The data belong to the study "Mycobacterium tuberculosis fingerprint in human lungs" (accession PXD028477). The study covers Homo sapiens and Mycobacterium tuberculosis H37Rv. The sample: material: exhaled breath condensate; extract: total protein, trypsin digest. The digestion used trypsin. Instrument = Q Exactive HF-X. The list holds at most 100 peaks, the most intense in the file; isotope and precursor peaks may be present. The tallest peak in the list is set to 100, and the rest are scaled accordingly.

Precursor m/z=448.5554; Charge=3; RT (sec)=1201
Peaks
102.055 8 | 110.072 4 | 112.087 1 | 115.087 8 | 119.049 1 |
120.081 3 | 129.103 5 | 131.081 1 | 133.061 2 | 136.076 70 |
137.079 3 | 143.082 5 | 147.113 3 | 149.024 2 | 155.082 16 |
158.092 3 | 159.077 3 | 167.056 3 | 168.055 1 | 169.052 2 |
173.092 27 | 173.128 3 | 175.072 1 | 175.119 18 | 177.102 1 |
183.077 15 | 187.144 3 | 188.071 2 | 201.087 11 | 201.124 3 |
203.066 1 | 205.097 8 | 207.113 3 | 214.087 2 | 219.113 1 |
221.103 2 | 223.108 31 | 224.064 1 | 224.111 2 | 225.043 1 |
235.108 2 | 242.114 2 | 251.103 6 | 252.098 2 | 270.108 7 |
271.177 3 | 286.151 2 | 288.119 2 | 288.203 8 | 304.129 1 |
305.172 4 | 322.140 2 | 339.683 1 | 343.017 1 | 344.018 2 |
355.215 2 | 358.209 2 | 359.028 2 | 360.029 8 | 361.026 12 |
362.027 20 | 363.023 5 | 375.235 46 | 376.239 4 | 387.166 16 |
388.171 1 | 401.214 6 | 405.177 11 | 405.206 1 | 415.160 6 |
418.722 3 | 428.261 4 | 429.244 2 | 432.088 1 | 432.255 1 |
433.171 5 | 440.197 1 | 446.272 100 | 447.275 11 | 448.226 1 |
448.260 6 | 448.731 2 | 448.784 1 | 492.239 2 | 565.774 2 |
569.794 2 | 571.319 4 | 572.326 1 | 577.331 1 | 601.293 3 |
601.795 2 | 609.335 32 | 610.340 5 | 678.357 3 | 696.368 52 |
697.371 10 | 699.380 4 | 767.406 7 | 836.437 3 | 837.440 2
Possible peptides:
* AAAFM[+15.9949]HQGLPER (90%)
Mods: oxidation on M5
Molecular formula: C58H90N18O17S
Theoretical neutral mass: 1342.6452 Da
Error: -0.6 ppm
Matched intensity: 11%
Protein: Probable conserved transmembrane protein (Rv3843c, P96235)
Location: 195-206
Observed mass: 1342.644 Da
Stretches of unproven order: G8-L9, P10-E11
Ions assigned: imm E = 102.055 | imm H = 110.072 | imm R-NH3 = 112.087 | a2 = 115.087 | imm F = 120.081 | b2 = 143.082 | y1-NH3 = 158.092 | y1 = 175.119 | y2-H2O = 286.151 | y3 = 401.214 | y7 2+ = 418.722 | y8 2+ = 492.239 | y9 2+ = 565.774 | y5 = 571.319 | y5 M+1 = 572.326 | y10 2+ = 601.293 | y10 2+ M+1 = 601.795 | y6 = 699.380 | y7 = 836.437 | y7 M+1 = 837.440
Likely co-fragmented peptide: EASYASLR [z=2] - b2 = 201.087 | b3 = 288.119 | y2 = 288.203 | y3 = 375.235 | y4 = 446.272 | y5 = 609.335 | y6 = 696.368 | y7 = 767.406